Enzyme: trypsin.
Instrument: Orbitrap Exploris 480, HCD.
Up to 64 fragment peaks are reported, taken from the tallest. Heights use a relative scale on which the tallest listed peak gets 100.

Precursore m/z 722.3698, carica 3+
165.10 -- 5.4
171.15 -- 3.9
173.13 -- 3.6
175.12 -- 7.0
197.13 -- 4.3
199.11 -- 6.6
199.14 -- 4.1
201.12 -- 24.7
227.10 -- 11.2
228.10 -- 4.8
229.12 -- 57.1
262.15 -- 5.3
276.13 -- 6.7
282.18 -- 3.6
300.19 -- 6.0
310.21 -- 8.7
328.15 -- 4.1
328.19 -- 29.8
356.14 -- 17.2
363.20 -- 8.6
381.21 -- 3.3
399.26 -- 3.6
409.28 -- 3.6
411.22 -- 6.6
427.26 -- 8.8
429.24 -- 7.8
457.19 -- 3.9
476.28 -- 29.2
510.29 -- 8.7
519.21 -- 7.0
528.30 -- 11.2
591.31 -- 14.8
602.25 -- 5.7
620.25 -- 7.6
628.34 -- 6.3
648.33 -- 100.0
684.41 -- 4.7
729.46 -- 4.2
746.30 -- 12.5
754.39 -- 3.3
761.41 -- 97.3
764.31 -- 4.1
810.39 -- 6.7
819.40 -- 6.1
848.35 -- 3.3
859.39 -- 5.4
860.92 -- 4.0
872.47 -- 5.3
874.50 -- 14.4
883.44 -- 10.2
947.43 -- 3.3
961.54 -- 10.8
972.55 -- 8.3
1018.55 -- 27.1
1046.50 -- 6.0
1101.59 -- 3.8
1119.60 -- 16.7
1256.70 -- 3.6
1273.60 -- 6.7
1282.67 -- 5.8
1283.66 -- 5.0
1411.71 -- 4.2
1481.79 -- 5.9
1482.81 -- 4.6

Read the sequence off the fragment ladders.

A precursor at m/z 722.3698 with charge 3+ means a neutral mass of 2164.088 Da.

y-ion series, C-terminus onward, starting at 19.018 (water plus a proton):
y1 175.12: +156.10 = R
y2 262.15: +87.03 = S
y3 363.20: +101.05 = T
y4 476.28: +113.08 = L/I
y5 591.31: +115.03 = D
y6 648.33: +57.02 = G
y7 761.41: +113.08 = L/I
y8 874.50: +113.09 = L/I
y9 961.54: +87.04 = S
y10 1018.55: +57.01 = G
y11 1119.60: +101.05 = T
y12 1282.67: +163.07 = Y
y13 1411.71: +129.04 = E
Between the last y ion and the whole peptide (MH+): 753.38 = a gap (residues unknown)

b series, read from the N-terminus, starting from a proton (1.007):
b2 229.12: +228.11 = possibly D + L/I, or E + V, or M + P (order not shown)
b3 328.19: +99.07 = V
b4 427.26: +99.07 = V
b5 528.30: +101.04 = T
b7 754.39: +226.09 = possibly E + P (order not shown)
b8 883.44: +129.05 = E
b9 1046.50: +163.06 = Y

Sequence with mass gaps: (228.11 Da)VVT(226.09 Da)EYTGSLLGDLTSR. Each L may be isoleucine.

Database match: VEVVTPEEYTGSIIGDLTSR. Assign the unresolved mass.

The gap of 228.11 is VE, calculated 228.111.
The gap of 226.09 is PE, calculated 226.095.
Its calculated mass is 2164.090 Da, and the precursor gives 2164.088.

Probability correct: 99%
Peak labels:
171.15 → internal-VV-CO
175.12 → y1
199.11 → internal-TP
199.14 → internal-VV
201.12 → a2
227.10 → internal-PE
229.12 → b2
262.15 → y2
300.19 → a3
328.15 → internal-TPE
328.19 → b3
356.14 → internal-PEE
363.20 → y3
381.21 → y7^2
399.26 → a4
427.26 → b4
429.24 → y8-NH3^2
457.19 → internal-TPEE
476.28 → y4
510.29 → b5-H2O
519.21 → internal-PEEY
528.30 → b5
591.31 → y5
620.25 → internal-PEEYT
648.33 → y6
754.39 → b7
761.41 → y7
810.39 → y15-H2O^2
819.40 → y15^2
860.92 → y16-H2O^2
874.50 → y8
883.44 → b8
961.54 → y9
1018.55 → y10
1046.50 → b9
1101.59 → y11-H2O
1119.60 → y11
1273.60 → b12-H2O
1282.67 → y12
1411.71 → y13